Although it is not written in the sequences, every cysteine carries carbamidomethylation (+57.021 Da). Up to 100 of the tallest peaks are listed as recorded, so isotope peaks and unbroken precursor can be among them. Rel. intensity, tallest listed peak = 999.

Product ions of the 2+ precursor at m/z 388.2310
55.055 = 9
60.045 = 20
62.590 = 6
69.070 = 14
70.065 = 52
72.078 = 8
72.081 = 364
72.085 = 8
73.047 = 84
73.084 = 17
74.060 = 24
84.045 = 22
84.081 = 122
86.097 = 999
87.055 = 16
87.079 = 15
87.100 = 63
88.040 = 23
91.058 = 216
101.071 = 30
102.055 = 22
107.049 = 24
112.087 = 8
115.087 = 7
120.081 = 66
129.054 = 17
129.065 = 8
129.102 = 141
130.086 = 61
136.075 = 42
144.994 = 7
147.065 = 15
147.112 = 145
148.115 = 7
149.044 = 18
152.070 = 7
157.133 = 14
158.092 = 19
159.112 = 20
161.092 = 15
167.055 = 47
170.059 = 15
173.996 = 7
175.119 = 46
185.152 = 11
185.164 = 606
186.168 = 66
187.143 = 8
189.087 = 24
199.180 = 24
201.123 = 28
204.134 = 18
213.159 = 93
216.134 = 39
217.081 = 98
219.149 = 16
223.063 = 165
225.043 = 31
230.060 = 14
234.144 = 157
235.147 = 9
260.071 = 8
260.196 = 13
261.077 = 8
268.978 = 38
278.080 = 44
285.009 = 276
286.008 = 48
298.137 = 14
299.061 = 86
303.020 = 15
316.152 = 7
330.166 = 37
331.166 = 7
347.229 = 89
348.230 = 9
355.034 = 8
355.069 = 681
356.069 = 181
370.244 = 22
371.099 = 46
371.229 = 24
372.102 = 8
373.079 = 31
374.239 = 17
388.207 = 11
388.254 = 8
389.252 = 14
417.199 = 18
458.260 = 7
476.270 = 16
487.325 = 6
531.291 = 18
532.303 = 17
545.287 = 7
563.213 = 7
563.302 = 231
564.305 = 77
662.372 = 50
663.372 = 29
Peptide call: LVSELSK - almost certain
Chemical formula: C34H62N8O12
Calculated mass: 774.4487 Da
Precursor error: -1.6 ppm
Matched intensity: 57%
Backbone bonds with an ion: 6 of 6
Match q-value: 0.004
Protein match: eIF-2-alpha kinase activator GCN1 (GCN1, P33892)
Location: 823-829
Fragment annotation: y1 at 147.112; y2 at 234.144; y3 at 347.229; y4 at 476.270; y5 at 563.302; y6 at 662.372; b2 at 213.159; y1-H2O at 129.102; y1-NH3 at 130.086; y2-H2O at 216.134; y4-H2O at 458.260; y5-H2O at 545.287; a2 at 185.164; int SE-CO at 189.087; int LS at 201.123; int SE at 217.081; int VSE-H2O at 298.137; int VSE at 316.152; int SEL at 330.166; int SELS at 417.199; immonium S at 60.045; immonium V at 72.081; immonium E-H2O at 84.045; immonium K-NH3 at 84.081; immonium L/I at 86.097; immonium E at 102.055; immonium V isotope at 73.084; immonium L/I isotope at 87.100; y1 isotope at 148.115; a2 isotope at 186.168; y2 isotope at 235.147; int SEL isotope at 331.166; y3 isotope at 348.230; y5 isotope at 564.305; y6 isotope at 663.372

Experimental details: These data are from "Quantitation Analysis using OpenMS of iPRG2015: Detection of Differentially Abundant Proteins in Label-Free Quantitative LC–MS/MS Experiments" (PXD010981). Source species: Saccharomyces cerevisiae. The protein sample was treated with trypsin for digestion. Instrument: Q Exactive (fragmentation by HCD).